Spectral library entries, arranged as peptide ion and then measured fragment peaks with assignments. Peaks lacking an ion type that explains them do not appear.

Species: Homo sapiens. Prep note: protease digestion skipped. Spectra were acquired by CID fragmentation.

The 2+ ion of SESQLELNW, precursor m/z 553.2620
205.097	5	y1
217.082	3	b2
228.134	4	internal LN
302.113	4	y2-NH3
304.114	1	b3
319.140	18	y2
414.163	3	b4-H2O
415.197	4	y3-NH3
432.177	6	b4
432.224	87	y3
527.247	13	b5-H2O
528.228	6	b5-NH3
544.251	3	prec-H2O^2+
544.749	7	prec-NH3^2+
545.257	10	b5
561.267	33	y4
656.290	10	b6-H2O
657.276	3	b6-NH3
674.299	100	b6
674.350	8	y5
769.373	4	b7-H2O
787.384	21	b7
872.424	3	y7-NH3
883.419	1	b8-H2O
884.402	5	b8-NH3
889.440	1	y7
901.428	13	b8
Confidence: very high

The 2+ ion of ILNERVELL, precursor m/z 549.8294
199.180	14	a2
215.138	3	internal EL-CO
227.175	14	b2
243.133	3	internal EL
245.186	22	y2
356.217	3	y3-H2O
419.227	5	b7-NH3^2+
427.740	20	b7^2+
473.298	5	y4
475.771	23	b8-NH3^2+
484.282	96	b8^2+
626.361	9	b5
629.398	5	y5
725.430	26	b6
758.438	4	y6
836.456	3	b7-H2O
837.438	13	b7-NH3
854.472	100	b7
872.486	64	y7
967.558	42	b8
985.564	6	y8
Confidence: very high